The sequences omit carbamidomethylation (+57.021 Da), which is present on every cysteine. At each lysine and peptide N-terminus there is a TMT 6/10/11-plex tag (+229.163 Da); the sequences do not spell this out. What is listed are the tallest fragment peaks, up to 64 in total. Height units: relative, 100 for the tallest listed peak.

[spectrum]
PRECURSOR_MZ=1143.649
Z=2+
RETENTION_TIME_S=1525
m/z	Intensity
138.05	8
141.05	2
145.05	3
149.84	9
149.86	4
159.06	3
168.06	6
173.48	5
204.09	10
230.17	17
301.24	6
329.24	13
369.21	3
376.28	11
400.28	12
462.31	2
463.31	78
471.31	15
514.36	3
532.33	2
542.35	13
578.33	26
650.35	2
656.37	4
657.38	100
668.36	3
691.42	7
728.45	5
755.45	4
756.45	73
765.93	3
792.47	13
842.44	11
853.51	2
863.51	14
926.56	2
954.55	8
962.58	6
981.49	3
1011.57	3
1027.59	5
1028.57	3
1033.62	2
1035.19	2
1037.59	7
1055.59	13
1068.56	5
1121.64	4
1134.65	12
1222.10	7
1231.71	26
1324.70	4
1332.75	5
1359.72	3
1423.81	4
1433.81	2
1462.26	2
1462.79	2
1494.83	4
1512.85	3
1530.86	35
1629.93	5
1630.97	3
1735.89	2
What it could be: {"VAAADVPTTPTAVATLN(deam)SK": "99%"}
Modifications: deamidation on N17; Molecular formula: C95[13C]8H174N22[15N]2O33; Calculated mass: 2285.2884 Da; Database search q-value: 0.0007; Protein: FAS1 domain-containing protein (CHLRE_12g492600v5, A8JDR9); Taxon: Chlamydomonas reinhardtii; Order taken from the database: none
Interpreted peaks: 376.28 = y1+, 463.31 = y2+, 578.33 = y3+, 691.42 = y4+, 792.47 = y5+, 863.51 = y6+, 962.58 = y7+, 1033.62 = y8+, 1134.65 = y9+, 1231.71 = y10+, 1332.75 = y11+, 1433.81 = y12+, 1530.86 = y13+, 765.93 = y13++, 1629.93 = y14+, 329.24 = b1+, 400.28 = b2+, 471.31 = b3+, 542.35 = b4+, 657.38 = b5+, 756.45 = b6+, 853.51 = b7+, 954.55 = b8+, 1055.59 = b9+, 1423.81 = b13+, 1494.83 = b14+, 1512.85 = y13-H2O+, 1037.59 = b9-H2O+, 301.24 = a1+, 514.36 = a4+, 728.45 = a6+, 369.21 = internal PTAV, 230.17 = whole tag

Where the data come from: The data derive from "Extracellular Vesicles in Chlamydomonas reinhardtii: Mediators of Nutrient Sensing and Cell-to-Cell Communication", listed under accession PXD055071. Sample species: Chlamydomonas reinhardtii. The sample: material: extracellular vesicles from culture medium. The protease here was trypsin. Run on Orbitrap Fusion, fragmented with HCD.